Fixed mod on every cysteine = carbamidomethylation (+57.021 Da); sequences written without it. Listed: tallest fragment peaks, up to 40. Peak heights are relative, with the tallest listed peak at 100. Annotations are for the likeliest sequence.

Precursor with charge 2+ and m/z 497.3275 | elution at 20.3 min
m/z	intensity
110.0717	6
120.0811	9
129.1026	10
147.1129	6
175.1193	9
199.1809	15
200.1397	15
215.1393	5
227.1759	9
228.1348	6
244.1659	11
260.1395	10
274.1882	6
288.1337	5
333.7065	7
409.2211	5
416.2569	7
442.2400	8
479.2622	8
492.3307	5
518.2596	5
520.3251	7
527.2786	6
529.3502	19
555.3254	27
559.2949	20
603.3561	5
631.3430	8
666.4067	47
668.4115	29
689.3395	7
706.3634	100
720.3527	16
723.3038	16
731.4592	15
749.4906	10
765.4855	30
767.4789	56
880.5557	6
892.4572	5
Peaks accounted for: 767.48: y7, 668.41: y6, 555.33: y5, 199.18: a2, 129.10: y1-H2O, 227.18: b2, 442.24: y4, 880.56: y8, 110.07: immonium H, 147.11: y1, 409.22: int(LGHT)
Suggested sequence: LIVILGHTK
Match probability: 0.99
Chemical formula: C47H84N12O11
Calculated monoisotopic mass: 992.6383 Da
Mass error: +2.2 ppm
Matched intensity: 30%
Backbone bonds with an ion: 6 of 8
Neutral mass: 992.640 Da
Order not fixed by the main ion series: G6-T8

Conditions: Species: Polytomella sp. SAG 198.80. Sample details: strain: SAG 198.80; material: cells; medium: HAP medium with acetate (1 gC/L); time: exponential growth phase. Proteins were subjected to digestion with trypsin. The experiment used Q Exactive HF as its mass spectrometer.